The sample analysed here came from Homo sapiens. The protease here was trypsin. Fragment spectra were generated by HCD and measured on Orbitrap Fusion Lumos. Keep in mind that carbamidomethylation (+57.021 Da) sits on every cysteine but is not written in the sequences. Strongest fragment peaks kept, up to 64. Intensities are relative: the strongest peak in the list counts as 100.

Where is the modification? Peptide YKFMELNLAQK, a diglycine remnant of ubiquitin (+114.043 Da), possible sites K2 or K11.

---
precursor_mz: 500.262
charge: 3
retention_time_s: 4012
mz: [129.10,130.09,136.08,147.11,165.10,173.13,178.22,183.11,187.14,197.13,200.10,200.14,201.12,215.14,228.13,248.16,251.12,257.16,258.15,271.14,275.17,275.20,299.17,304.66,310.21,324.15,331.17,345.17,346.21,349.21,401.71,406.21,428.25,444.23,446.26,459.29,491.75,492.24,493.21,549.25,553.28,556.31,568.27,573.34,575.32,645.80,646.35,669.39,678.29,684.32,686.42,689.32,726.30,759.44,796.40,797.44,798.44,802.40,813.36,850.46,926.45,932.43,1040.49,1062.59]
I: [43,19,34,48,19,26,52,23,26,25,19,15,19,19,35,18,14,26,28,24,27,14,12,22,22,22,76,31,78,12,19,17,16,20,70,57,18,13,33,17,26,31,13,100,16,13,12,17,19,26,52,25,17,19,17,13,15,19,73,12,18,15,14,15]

The modification resides on K2; written in full, YK[+114.0429]FMELNLAQK. Compatible with y3 at 346.21, y4 at 459.29 and b5 at 813.36: K2. Not compatible: K11.

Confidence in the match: 0.98
Annotated peaks: y1 147.11 | y2 275.17 | y3 346.21 | y4 459.29 | y5 573.34 | y6 686.42 | b2 406.21 | b3 553.28 | b4 684.32 | b5 813.36 | b6 926.45 | b7 1040.49 | y1-H2O 129.10 | y1-NH3 130.09 | y2-H2O 257.16 | y2-NH3 258.15 | y5-NH3 556.31 | y6-NH3 669.39 | y7-NH3 798.44 | int AQ 200.10 | int LN-CO 200.14 | int LN 228.13 | int NLA 299.17 | immonium Y 136.08